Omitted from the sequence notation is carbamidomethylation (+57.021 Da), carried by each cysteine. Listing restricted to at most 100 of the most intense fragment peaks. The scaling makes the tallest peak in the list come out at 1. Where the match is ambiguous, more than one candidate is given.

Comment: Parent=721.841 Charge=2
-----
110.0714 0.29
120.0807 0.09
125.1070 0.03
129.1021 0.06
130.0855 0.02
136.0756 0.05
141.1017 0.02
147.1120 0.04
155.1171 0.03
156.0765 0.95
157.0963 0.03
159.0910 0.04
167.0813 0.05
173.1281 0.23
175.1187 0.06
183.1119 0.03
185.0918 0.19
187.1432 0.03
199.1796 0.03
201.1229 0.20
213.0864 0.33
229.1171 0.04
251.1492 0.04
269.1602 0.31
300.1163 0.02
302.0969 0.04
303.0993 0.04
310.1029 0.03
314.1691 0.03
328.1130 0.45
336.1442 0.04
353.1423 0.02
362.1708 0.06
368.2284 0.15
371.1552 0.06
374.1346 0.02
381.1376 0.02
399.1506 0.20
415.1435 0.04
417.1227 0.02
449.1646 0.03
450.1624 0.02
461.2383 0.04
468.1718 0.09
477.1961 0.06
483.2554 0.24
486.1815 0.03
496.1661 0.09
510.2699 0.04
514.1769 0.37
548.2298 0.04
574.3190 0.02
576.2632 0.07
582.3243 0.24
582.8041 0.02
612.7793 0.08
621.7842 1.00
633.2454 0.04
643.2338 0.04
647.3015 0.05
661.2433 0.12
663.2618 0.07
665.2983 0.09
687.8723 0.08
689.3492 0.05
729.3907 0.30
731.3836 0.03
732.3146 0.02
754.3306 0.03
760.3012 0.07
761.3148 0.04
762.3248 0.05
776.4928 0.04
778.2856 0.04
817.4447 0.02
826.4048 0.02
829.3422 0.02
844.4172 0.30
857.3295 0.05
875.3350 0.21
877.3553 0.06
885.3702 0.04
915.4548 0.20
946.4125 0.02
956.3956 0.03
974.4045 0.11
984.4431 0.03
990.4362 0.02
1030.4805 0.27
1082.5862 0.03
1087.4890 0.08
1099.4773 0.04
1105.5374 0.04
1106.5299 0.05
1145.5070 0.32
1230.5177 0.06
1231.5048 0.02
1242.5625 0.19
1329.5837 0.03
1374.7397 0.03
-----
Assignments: Imm-H at 110.0714, Imm-F at 120.0807, y1 at 156.0765, internal SP-CO at 157.0963, internal SP-H2O at 167.0813, a2 at 173.1281, b2-H2O at 183.1119, internal SP at 185.0918, b2 at 201.1229, internal PD at 213.0864, y2-H2O at 251.1492, y2 at 269.1602, internal SPD at 300.1163, internal DDA at 302.0969, internal VDV at 314.1691, internal PDD at 328.1130, internal DFV at 362.1708, y3 at 368.2284, internal PDDA at 399.1506, internal SPDD at 415.1435, internal DDAD at 417.1227, internal DADF at 449.1646, internal FVDV at 461.2383, internal DFVD at 477.1961, y4 at 483.2554, internal PDDAD at 514.1769, y5 at 582.3243, y11-H2O^2+ at 612.7793, y11^2+ at 621.7842, internal PDDADF at 661.2433, y12^2+ at 665.2983, y6 at 729.3907, y7-H2O at 826.4048, y7 at 844.4172, y8 at 915.4548, y9 at 1030.4805, y10 at 1145.5070, y11 at 1242.5625, y12 at 1329.5837
Likeliest peptide: LSPDDADFVDVLH (near certain, 99%)
Modified residues: none
Calculated mass: 1441.6725 Da
Observed mass: 1441.667 Da
Residues whose order the peaks leave open: none

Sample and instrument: Organism: Homo sapiens. Precursor fragmentation: HCD.